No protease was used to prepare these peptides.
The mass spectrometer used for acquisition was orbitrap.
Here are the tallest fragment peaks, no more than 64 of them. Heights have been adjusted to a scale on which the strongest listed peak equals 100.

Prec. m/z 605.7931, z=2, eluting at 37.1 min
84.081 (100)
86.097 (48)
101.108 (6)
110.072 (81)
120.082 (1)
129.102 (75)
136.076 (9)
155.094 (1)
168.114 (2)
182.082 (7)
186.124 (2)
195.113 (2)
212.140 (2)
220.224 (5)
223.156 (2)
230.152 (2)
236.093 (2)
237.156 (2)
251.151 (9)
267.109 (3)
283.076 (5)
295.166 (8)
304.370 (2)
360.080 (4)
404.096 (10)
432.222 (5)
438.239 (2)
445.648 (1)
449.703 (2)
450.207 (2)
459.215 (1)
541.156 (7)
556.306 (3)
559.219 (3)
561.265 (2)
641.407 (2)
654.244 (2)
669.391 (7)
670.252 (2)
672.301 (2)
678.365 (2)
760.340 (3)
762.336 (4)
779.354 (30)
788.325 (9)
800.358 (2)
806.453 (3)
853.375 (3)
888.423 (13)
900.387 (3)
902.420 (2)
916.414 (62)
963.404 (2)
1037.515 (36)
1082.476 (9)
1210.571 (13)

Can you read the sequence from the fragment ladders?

At charge 2+, a precursor m/z of 605.7931 gives a neutral mass of 1209.572 Da.

The y series goes from the C-terminus, and its starting value is water plus a proton (19.018):
y1 182.082: +163.064 = Y
y2 295.166: +113.084 = L/I
y3 432.222: +137.056 = H
y4 561.265: +129.043 = E
y6 853.375: +292.110 = tentatively E + Y, order unknown
y8 1082.476: +229.101 = tentatively Q + T, order unknown
Delta mass, final y ion to intact peptide (MH+): 128.10 = K

Starting from a proton (1.007), the b series reads from the N-terminus:
b2 230.152: +229.145 = tentatively K + T, order unknown
b ion 779.354: +549.202 = a gap of unknown composition
b ion 916.414: +137.060 = H
The gap from the last b ion to the whole peptide (MH+, less water) is 276.15, which corresponds to tentatively L/I + Y, order unknown

b 230.152 plus y 1082.476 differs from the neutral mass plus two protons by 101.04 = T
b 230.152 plus y 853.375 differs from the neutral mass plus two protons by 128.06 = Q

Combined: KTQ[292.110 Da]EHLY. These steps give only the mass of each gap. I and L are not distinguished.

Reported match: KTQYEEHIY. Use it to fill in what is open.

YE accounts for the 292.110 gap (calc. 292.106).
Whole peptide: calculated 1209.567 Da, measured 1209.572.

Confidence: near certain
Assigned peaks: [(84.081, "immonium K-17"), (86.097, "immonium L/I"), (101.108, "a1"), (110.072, "immonium H"), (136.076, "immonium Y"), (182.082, "y1"), (212.140, "b2-18"), (223.156, "int. HI-28"), (230.152, "b2"), (251.151, "int. HI"), (267.109, "int. EH"), (295.166, "y2"), (432.222, "y3"), (449.703, "b7-18^2"), (561.265, "y4"), (672.301, "y5-18"), (762.336, "b6-17"), (779.354, "b6"), (853.375, "y6"), (888.423, "a7"), (916.414, "b7"), (1082.476, "y8"), (1210.571, "precursor")]